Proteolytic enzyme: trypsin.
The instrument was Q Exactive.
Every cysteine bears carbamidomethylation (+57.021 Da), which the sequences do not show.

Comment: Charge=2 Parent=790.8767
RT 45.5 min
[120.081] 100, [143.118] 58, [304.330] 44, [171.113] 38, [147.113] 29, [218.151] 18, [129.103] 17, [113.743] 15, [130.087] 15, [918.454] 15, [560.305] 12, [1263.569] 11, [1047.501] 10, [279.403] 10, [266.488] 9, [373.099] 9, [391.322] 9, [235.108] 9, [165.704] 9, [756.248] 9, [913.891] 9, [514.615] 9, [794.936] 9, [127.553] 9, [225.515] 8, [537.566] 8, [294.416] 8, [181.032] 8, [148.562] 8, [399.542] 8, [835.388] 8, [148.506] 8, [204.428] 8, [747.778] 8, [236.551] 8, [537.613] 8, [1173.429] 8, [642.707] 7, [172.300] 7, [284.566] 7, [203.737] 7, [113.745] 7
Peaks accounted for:
y1 +K: 147.113
y2 +A: 218.151
y5 +EVN: 560.305
y8 +DKD: 918.454
y9 +E: 1047.501
y11 +SE: 1263.569
b2 +GI: 171.113
y1-H2O: 129.103
y1-NH3: 130.087
a2: 143.118
int. FS: 235.108
imm F: 120.081
Putative peptide: GIFSEEDKDEVNAK - near certain
Monoisotopic mass: 1579.7366 Da; Matched intensity: 53%; Bond coverage: 7 of 13; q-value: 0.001